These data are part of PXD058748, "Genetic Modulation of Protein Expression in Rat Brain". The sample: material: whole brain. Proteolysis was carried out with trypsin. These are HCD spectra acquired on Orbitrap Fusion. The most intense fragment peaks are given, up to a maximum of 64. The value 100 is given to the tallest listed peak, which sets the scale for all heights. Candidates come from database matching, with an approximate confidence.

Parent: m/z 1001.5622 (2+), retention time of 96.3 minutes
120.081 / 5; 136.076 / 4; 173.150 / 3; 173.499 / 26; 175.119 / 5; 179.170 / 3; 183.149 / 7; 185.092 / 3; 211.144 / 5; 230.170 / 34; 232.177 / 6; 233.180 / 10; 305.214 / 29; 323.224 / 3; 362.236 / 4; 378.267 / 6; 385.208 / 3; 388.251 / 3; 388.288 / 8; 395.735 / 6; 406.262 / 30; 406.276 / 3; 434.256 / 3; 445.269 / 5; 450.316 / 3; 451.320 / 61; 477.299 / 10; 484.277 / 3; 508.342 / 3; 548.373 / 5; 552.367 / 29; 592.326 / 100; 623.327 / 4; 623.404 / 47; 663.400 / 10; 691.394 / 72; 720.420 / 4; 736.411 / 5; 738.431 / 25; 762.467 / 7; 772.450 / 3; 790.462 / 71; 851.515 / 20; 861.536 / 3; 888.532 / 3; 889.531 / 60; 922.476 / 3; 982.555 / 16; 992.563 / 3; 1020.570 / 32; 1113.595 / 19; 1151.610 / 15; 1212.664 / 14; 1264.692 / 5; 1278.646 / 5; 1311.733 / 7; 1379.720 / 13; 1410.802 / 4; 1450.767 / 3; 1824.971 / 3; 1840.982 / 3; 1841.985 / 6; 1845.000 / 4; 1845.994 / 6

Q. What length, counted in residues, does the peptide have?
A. Its length is 13 residues.

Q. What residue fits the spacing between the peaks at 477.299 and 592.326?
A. That is a gap of 115.027, so it matches aspartate (D) (residue mass 115.027).

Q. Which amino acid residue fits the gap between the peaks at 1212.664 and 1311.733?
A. The peaks are 99.069 apart, matching valine (V) with residue mass 99.068.

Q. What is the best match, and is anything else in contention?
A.
* (tmtpro)-TADVVVMMLDATK(tmtpro) | firm

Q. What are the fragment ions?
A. 305.214 -> whole tag, 378.267 -> a1, 385.208 -> ADVV internal, 406.262 -> b1, 451.320 -> y1, 477.299 -> b2, 552.367 -> y2, 592.326 -> b3, 623.404 -> y3, 663.400 -> a4, 691.394 -> b4, 720.420 -> y4-H2O, 738.431 -> y4, 762.467 -> a5, 772.450 -> b5-H2O, 790.462 -> b5, 851.515 -> y5, 861.536 -> a6, 889.531 -> b6, 982.555 -> y6, 992.563 -> p-H2O++, 1020.570 -> b7, 1113.595 -> y7, 1151.610 -> b8, 1212.664 -> y8, 1264.692 -> b9, 1311.733 -> y9, 1379.720 -> b10, 1410.802 -> y10, 1450.767 -> b11

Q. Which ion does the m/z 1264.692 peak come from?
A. The annotation at m/z 1264.692 is b9, which stands for the first 9 residues (TADVVVMML), charge 1+.

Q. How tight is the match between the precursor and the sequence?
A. Theoretical m/z = 1001.5641, thus error = -1.9 ppm.